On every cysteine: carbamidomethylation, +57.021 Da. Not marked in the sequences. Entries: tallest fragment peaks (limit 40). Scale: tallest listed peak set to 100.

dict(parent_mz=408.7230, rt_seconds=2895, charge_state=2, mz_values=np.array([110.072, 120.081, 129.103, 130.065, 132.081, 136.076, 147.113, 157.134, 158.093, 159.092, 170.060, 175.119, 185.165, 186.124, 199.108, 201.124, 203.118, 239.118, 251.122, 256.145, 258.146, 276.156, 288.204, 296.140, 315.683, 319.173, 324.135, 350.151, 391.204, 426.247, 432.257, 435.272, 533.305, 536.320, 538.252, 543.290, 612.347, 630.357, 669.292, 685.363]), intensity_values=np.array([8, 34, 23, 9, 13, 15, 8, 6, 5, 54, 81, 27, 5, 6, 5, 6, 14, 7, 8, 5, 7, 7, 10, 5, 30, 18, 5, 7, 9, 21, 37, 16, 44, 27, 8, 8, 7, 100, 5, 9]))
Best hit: WPTLSGR
Confidence: firm
PTMs: none | Chemical formula: C37H57N11O10 | Monoisotopic mass: 815.4290 Da | Explained intensity: 48% | From protein: Aladin (Aaas, G3HV48) | Position in protein: 324-330 | Protein's organism: Cricetulus griseus | Stretches of unproven order: S5-G6
Fragment assignments: 630.357 [y6], 159.092 [imm W], 533.305 [y5], 432.257 [y4], 315.683 [y6++], 175.119 [y1], 319.173 [y3], 612.347 [y6-H2O], 258.146 [internal LSG], 201.124 [internal LS], 199.108 [internal PT], 256.145 [a2], 158.093 [y1-NH3]

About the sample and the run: The sample was prepared from Cricetulus griseus. Experimental condition: strain: CHO-K1GS (non-antibody producing); material: cell pellet; medium: CD FortiCHO with 4 mM L-glutamine; treatment: cycloheximide before harvest; dose: 100 µg/ml for 5 min; time: 96 h (exponential phase). The protease here was trypsin. The instrument in this experiment was Orbitrap Eclipse; ions were fragmented by HCD.